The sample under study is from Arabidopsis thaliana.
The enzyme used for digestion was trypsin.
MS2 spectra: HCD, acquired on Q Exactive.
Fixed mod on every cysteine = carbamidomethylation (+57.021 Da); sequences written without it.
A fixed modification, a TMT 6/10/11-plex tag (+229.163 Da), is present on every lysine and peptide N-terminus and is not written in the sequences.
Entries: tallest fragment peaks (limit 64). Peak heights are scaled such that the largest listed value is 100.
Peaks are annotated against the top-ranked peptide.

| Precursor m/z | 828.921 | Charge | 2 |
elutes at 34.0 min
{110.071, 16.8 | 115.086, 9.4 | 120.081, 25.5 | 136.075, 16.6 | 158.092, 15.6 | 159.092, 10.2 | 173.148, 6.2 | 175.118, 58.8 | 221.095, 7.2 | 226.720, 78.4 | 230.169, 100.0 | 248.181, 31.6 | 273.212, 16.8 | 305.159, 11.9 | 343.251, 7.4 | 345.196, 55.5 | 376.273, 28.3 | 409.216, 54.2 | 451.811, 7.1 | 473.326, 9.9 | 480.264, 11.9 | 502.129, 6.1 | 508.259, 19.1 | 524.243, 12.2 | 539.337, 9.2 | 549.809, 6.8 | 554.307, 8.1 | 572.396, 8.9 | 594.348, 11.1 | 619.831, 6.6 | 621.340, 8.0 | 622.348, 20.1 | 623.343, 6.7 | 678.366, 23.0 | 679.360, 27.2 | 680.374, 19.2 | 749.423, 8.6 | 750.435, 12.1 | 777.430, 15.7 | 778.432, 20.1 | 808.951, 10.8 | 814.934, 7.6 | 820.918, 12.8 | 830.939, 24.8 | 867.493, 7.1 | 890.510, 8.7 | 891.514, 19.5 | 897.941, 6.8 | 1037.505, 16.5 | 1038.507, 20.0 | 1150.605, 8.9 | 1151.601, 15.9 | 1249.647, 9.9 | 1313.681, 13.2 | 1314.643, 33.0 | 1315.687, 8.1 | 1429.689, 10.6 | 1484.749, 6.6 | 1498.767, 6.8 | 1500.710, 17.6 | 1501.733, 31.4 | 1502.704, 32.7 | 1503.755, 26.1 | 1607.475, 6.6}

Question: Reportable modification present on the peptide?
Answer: No.

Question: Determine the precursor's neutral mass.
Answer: Computed: 1655.827 Da. Method: (m/z − 1.00728) × 2.

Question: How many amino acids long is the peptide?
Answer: Its length is 12 residues.

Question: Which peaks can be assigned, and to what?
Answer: 175.12 -> y1, 409.22 -> y3, 524.24 -> y4, 345.20 -> b1, 508.26 -> b2, 621.34 -> b3, 678.37 -> b4, 777.43 -> b5, 890.51 -> b6, 158.09 -> y1-NH3, 305.16 -> y2-NH3, 480.26 -> a2, 120.08 -> immonium F, 136.08 -> immonium Y, 230.17 -> cleaved tag

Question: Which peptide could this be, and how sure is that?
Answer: DYLGVLNEDSFR
Match probability: 99%
Other candidates: -

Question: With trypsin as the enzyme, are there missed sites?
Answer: No missed cleavages.

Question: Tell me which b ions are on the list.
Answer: b1, b2, b3, b4, b5 and b6.